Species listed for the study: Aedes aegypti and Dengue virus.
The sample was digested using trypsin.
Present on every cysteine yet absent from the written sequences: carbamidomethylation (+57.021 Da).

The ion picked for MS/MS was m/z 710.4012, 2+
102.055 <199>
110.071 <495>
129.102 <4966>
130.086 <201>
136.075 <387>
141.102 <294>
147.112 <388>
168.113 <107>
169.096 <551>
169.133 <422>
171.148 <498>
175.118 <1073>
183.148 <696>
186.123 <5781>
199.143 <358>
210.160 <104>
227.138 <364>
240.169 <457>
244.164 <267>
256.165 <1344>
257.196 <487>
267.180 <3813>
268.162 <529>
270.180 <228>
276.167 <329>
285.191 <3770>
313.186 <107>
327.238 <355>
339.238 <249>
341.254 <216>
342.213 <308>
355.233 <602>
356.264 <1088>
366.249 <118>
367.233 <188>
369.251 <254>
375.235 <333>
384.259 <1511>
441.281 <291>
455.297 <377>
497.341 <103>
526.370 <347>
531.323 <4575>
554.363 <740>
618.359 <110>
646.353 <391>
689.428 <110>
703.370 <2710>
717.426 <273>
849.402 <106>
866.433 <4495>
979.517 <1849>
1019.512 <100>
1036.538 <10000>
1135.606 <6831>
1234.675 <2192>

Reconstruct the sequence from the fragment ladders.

Converting the precursor at m/z 710.4012 (2+) to neutral mass gives 1418.788 Da.

Reading from the C-terminal end, the y series starts at water plus a proton (19.018):
y1 175.118: +156.100 = R
y2 276.167: +101.049 = T
y3 375.235: +99.068 = V
y(n) 531.323: +156.088 = a mass that would fit R, or G + V
y(n) 646.353: +115.030 = perhaps D
y(n) 703.370: +57.017 = G
y(n) 866.433: +163.063 = Y
y(n) 979.517: +113.084 = L/I
y(n) 1036.538: +57.021 = G
y(n) 1135.606: +99.068 = V
y(n) 1234.675: +99.069 = V
Remaining mass between the last y ion and MH+: 185.12 = a mass that would fit G + K

The b-ion series, read from the N-terminus, with a start of 1.007 (one proton):
b2 186.123: +185.116 = a mass that would fit G + K
b3 285.191: +99.068 = V
b4 384.259: +99.068 = V
b5 441.281: +57.022 = G
b6 554.363: +113.082 = L/I
b7 717.426: +163.063 = Y

Reading, N- to C-terminus: [gap 185.116]VVGLYG[gap 115.030][gap 156.088]VTR (unresolved stretches are given as masses). L = Leu or Ile.

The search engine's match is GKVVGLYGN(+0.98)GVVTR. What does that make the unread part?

Gap 185.116 -> GK (185.116)
Gap 115.030 -> N(+0.98) (115.027)
Gap 156.088 -> GV (156.090)
Calculated mass 1418.788 Da; observed 1418.788 Da.

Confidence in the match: 0.99
Matched peaks: imm(Y) at 136.075; b2-H2O at 168.113; b2-NH3 at 169.096; VV-CO internal at 171.148; y1 at 175.118; b2 at 186.123; VV internal at 199.143; VVG internal at 256.165; a3 at 257.196; b3-H2O at 267.180; b3-NH3 at 268.162; VGL internal at 270.180; y2 at 276.167; b3 at 285.191; KVV internal at 327.238; a4 at 356.264; b4-H2O at 366.249; b4-NH3 at 367.233; VVGL internal at 369.251; y3 at 375.235; b4 at 384.259; b5 at 441.281; a6 at 526.370; y5 at 531.323; b6 at 554.363; y6 at 646.353; a7 at 689.428; y7 at 703.370; b7 at 717.426; y8-NH3 at 849.402; y8 at 866.433; y9 at 979.517; y10-NH3 at 1019.512; y10 at 1036.538; y11 at 1135.606; y12 at 1234.675